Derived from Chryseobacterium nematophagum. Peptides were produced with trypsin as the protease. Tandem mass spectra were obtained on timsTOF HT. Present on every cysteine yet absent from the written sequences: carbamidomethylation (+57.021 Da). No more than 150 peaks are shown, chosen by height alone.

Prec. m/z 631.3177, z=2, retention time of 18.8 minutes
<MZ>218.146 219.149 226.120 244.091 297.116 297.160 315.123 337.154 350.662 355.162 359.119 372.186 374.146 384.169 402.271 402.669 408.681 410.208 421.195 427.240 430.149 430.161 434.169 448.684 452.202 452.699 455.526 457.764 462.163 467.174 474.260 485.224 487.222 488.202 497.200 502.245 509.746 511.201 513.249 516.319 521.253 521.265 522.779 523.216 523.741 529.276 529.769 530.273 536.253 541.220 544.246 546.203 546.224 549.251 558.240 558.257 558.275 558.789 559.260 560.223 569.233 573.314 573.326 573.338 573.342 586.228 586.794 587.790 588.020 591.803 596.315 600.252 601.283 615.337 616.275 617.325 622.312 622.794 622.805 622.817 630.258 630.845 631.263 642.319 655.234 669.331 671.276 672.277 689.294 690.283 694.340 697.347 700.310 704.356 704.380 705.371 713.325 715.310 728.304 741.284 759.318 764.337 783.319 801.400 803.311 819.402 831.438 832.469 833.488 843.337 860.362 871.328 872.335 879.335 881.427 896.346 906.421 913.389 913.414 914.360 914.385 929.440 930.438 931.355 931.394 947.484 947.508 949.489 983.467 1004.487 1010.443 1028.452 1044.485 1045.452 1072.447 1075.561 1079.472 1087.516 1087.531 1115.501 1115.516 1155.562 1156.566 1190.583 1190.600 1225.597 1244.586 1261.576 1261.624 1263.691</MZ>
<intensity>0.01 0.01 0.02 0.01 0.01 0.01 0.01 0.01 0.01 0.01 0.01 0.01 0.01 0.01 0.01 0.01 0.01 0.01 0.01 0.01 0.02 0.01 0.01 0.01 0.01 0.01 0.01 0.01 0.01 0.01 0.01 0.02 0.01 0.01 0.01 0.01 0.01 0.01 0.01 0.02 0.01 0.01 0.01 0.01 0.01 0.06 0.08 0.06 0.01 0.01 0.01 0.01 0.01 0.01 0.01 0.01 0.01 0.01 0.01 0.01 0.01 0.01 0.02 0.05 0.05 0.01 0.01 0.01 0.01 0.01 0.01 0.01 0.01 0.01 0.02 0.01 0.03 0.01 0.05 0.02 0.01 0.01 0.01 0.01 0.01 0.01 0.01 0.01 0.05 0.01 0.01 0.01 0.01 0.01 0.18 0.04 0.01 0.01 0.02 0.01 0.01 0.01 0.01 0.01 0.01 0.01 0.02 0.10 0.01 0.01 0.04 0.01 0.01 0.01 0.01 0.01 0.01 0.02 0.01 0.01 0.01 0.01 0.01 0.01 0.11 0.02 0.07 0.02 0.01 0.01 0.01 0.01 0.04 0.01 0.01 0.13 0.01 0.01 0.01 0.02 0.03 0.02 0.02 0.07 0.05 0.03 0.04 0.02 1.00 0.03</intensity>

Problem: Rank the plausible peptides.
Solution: ADQDKMGNALAK (99%)

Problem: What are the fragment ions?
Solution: [(218.146, "y2+"), (297.116, "b3-H2O+"), (359.119, "int(DQD)"), (372.186, "int(QDK)"), (402.271, "y4+"), (430.161, "b4+"), (474.260, "y9++"), (516.319, "y5+"), (529.276, "y10-H2O++"), (529.769, "y10-NH3++"), (530.273, "y10-NH3++ M+1"), (541.220, "b5-NH3+"), (549.251, "b11-H2O++"), (558.257, "b5+"), (573.338, "y6+"), (586.794, "y11-H2O++"), (622.312, "prec-H2O++"), (622.805, "prec-NH3++"), (622.817, "prec-H2O++ M+1"), (671.276, "b6-H2O+"), (672.277, "b6-NH3+"), (689.294, "b6+"), (704.380, "y7+"), (728.304, "b7-H2O+"), (832.469, "y8+"), (843.337, "b8-NH3+"), (860.362, "b8+"), (913.389, "b9-H2O+"), (914.360, "b9-NH3+"), (914.385, "b9-H2O+ M+1"), (931.394, "b9+"), (947.508, "y9+"), (1044.485, "b10+"), (1075.561, "y10+"), (1087.531, "a11+"), (1115.516, "b11+"), (1190.583, "y11+"), (1261.624, "prec+")]

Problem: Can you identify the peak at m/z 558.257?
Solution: The peak at m/z 558.257 is assigned to b5+, which represents the first 5 residues (ADQDK), charge 1+.

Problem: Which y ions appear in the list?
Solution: y2, y4, y5, y6, y7, y8, y9, y10 and y11.

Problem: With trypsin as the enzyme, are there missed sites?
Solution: Missed cleavages: 1; C-terminal to K5.